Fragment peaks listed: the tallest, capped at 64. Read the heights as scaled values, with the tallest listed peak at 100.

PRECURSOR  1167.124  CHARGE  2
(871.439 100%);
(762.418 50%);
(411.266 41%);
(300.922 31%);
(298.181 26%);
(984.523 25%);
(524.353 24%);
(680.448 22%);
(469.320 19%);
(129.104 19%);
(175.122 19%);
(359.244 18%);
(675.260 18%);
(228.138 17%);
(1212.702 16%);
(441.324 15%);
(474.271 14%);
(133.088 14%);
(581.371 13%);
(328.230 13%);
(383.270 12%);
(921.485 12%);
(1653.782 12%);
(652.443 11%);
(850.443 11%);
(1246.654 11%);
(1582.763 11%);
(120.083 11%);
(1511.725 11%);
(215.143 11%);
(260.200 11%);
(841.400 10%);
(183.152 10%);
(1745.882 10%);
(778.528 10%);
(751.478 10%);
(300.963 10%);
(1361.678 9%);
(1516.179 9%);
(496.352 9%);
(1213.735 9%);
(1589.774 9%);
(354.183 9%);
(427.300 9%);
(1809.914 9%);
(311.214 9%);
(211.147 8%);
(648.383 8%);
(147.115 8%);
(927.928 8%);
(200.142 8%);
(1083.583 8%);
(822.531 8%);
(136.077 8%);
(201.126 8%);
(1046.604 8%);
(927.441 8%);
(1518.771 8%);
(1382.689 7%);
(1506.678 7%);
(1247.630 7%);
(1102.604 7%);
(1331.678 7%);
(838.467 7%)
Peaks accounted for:
* 147.115 = y1
* 260.200 = y2
* 648.383 = y6
* 850.443 = y8
* 921.485 = y9
* 1382.689 = y13
* 1511.725 = y14
* 1582.763 = y15
* 1653.782 = y16
* 1809.914 = y18
* 298.181 = b3
* 411.266 = b4
* 524.353 = b5
* 581.371 = b6
* 680.448 = b7
* 751.478 = b8
* 822.531 = b9
* 129.104 = y1-H2O
* 1518.771 = y15-CH4SO
* 383.270 = a4
* 496.352 = a5
* 652.443 = a7
* 228.138 = GVA internal
Match: SPLLIGVAAESNM(ox)LASDAM(ox)AVIK (0.99)
Theoretical neutral mass: 2332.2018 Da
Matched intensity: 35%
Bond coverage: 13 of 22
Protein match: Glutamine--fructose-6-phosphate aminotransferase [isomerizing] (glmS, A0A2X0QFP9)
Neutral mass: 2332.233 Da

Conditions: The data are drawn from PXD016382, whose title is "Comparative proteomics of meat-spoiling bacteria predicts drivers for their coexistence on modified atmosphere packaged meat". The sample: material: bacterial cells; medium: meat simulation medium; time: exponential growth phase. Peptides were produced with trypsin as the protease. Spectra from Q Exactive HF-X, fragmentation method HCD.